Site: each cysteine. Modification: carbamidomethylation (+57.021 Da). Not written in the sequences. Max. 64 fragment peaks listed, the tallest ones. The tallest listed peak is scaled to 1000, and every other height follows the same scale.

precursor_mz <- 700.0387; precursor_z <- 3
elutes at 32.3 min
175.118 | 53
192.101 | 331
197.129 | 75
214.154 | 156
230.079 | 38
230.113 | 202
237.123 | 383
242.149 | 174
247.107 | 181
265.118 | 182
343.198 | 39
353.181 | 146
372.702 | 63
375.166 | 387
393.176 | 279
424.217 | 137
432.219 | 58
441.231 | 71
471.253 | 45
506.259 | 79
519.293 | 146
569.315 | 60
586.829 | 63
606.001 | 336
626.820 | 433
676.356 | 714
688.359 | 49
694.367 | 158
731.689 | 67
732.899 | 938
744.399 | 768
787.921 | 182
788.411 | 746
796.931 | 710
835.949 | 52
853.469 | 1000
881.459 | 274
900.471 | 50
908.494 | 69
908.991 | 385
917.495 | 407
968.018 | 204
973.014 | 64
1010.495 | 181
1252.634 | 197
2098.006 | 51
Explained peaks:
ion	m/z
y1 +R	175.118
y3 +QE	432.219
y6 +PSK	744.399
y6 2+	372.702
y7 +H	881.459
y7 2+	441.231
y8 +E	1010.495
y9 +K[+114.0429]	1252.634
y9 2+	626.820
y10 2+ +V	676.356
y11 2+ +L	732.899
y12 2+ +Q	796.931
y13 2+ +L	853.469
y13 3+	569.315
y14 2+ +Q	917.495
y15 2+ +T	968.018
b2 +YT	265.118
b3 +Q	393.176
b4 +L	506.259
y12-H2O 2+	787.921
y12-NH3 2+	788.411
y14-H2O 2+	908.494
y14-NH3 2+	908.991
b2-H2O	247.107
b3-H2O	375.166
a2	237.123
precursor-NH3 3+	694.367
internal QL-CO	214.154
internal TQ	230.113
internal QL	242.149
internal TQL	343.198
internal VK[+114.0429]E	471.253
Top candidate: YTQLQLVK[+114.0429]EHPSKQER (prob. 99%)
PTMs: a diglycine remnant of ubiquitin on K8
Elemental formula: C91H148N28O29
Precursor mass error: -1.2 ppm
Share of listed intensity explained: 86%
Bonds covered: 12 of 15
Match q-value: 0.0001
Species: Mus musculus
Order not shown by the fragments: P11-K13, Q14-E15

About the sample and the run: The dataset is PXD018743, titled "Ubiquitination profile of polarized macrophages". The sample material stems from Mus musculus. Experimental condition: material: macrophages; treatment: lipopolysaccharide; extract: K-ε-GG ubiquitin remnant peptide enrichment. The protein sample was treated with trypsin for digestion. The instrument in this experiment was Q Exactive; ions were fragmented by HCD.